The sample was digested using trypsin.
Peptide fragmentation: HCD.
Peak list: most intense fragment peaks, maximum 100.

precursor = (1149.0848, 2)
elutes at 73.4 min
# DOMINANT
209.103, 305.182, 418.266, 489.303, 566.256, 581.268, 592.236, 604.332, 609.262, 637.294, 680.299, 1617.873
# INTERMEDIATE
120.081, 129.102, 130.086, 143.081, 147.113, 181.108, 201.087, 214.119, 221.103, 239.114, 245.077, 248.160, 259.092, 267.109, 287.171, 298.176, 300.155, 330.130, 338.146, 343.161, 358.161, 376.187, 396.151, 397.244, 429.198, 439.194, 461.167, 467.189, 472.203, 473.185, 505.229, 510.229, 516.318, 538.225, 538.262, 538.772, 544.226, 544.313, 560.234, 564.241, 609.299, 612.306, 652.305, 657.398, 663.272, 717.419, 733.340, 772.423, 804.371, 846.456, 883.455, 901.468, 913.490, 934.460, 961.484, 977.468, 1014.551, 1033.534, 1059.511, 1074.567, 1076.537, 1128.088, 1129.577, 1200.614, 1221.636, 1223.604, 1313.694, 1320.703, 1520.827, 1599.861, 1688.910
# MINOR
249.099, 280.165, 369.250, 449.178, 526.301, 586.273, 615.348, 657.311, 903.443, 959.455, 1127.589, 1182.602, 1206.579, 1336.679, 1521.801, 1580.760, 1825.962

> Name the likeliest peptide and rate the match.
[Carbamyl]-VAEEHAPSIVFIDEIDAIGTK - firm, 99%

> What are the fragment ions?
147.113 is y1; 248.160 is y2; 305.182 is y3; 418.266 is y4; 489.303 is y5; 604.332 is y6; 717.419 is y7; 846.456 is y8; 961.484 is y9; 1074.567 is y10; 1221.636 is y11; 1320.703 is y12; 1520.827 is y14; 1617.873 is y15; 1688.910 is y16; 1825.962 is y17; 913.490 is y17^2+; 143.081 is b1; 214.119 is b2; 343.161 is b3; 472.203 is b4; 609.262 is b5; 680.299 is b6; 977.468 is b9; 1076.537 is b10; 538.772 is b10^2+; 1223.604 is b11; 612.306 is b11^2+; 1336.679 is b12; 1580.760 is b14; 129.102 is y1-H2O; 130.086 is y1-NH3; 287.171 is y3-H2O; 1599.861 is y15-H2O; 1033.534 is y19-H2O^2+; 959.455 is b9-H2O; 581.268 is a5; 652.305 is a6; 181.108 is int HA-CO; 201.087 is int AE; 209.103 is int HA; 239.114 is int EH-CO; 245.077 is int DE; 249.099 is int EH-H2O; 259.092 is int EE; 267.109 is int EH; 280.165 is int PSI-H2O; 298.176 is int PSI; 300.155 is int IDA; 330.130 is int AEE; 338.146 is int EHA; 358.161 is int IDE; 376.187 is int FID; 396.151 is int EEH; 397.244 is int PSIV; 429.198 is int EIDA; 467.189 is int AEEH; 473.185 is int DEID; 505.229 is int FIDE; 544.313 is int PSIVF; 657.398 is int PSIVFI; 120.081 is imm F